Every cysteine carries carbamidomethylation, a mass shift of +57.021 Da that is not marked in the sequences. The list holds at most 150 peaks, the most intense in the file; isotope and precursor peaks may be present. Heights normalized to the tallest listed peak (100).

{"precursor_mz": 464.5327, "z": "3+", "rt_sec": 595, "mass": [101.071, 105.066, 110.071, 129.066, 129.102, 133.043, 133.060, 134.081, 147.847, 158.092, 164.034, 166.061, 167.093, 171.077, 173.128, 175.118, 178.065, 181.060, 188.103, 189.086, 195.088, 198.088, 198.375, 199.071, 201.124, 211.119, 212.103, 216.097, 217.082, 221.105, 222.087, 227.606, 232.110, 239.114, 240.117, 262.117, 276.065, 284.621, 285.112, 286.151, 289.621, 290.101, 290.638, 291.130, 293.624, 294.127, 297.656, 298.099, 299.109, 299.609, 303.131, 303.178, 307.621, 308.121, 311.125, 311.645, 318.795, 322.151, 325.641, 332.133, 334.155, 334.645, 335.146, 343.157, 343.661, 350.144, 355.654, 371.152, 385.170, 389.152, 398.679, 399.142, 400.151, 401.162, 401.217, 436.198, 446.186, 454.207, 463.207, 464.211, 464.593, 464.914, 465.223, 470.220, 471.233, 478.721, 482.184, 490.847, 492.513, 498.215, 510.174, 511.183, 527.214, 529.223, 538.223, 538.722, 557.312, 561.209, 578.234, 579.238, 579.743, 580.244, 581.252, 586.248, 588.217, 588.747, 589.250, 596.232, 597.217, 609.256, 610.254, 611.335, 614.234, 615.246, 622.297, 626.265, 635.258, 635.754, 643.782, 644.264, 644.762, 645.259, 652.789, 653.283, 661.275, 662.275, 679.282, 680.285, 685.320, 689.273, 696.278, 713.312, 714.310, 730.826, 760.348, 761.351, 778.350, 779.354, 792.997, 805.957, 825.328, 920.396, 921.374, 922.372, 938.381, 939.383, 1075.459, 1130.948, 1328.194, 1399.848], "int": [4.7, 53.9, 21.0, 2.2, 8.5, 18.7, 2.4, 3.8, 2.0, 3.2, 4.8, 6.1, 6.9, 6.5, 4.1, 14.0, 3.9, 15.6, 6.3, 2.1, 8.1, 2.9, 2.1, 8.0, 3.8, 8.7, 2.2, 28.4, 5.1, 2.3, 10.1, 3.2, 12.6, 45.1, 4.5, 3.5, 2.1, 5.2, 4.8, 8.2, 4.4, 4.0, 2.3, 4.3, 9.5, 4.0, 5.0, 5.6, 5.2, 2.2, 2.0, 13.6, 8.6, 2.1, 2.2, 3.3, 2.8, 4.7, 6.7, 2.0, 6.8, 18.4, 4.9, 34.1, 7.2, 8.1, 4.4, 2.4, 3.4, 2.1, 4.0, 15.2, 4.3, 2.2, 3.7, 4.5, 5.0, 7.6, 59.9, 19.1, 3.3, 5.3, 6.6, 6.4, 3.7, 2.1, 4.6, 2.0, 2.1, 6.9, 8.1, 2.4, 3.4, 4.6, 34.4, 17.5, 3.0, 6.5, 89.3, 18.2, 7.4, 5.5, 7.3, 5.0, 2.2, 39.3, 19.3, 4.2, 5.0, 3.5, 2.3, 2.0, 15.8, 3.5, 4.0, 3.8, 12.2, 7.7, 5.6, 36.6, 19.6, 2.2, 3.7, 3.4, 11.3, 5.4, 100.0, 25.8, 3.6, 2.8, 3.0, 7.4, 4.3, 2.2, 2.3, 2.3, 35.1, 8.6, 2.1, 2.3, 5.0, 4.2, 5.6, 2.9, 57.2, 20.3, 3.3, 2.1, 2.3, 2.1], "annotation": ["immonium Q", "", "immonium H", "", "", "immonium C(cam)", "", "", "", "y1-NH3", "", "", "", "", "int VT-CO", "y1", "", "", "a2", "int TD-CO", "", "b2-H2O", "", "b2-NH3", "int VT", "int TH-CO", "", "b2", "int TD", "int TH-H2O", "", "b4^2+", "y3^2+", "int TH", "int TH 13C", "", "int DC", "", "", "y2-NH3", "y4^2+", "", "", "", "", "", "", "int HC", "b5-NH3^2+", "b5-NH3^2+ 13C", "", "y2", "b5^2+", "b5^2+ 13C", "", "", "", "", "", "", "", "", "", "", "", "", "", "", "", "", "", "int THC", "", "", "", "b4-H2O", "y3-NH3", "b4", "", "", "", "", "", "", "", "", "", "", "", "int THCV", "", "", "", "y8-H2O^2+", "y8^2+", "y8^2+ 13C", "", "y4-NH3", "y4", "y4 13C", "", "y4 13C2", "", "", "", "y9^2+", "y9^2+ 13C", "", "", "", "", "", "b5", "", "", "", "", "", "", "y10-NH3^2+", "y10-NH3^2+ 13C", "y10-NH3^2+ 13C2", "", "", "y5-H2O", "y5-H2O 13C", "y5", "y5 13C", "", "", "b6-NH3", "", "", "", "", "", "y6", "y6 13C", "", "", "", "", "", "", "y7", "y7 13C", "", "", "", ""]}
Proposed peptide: SQTHCVTDCQR - high
Matched intensity: 60% | From protein: Thyroglobulin (TG, P01266) | Residues: 1506-1516 | Organism: Homo sapiens

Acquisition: Organism(s): Homo sapiens. The technique used to fragment the peptides was HCD.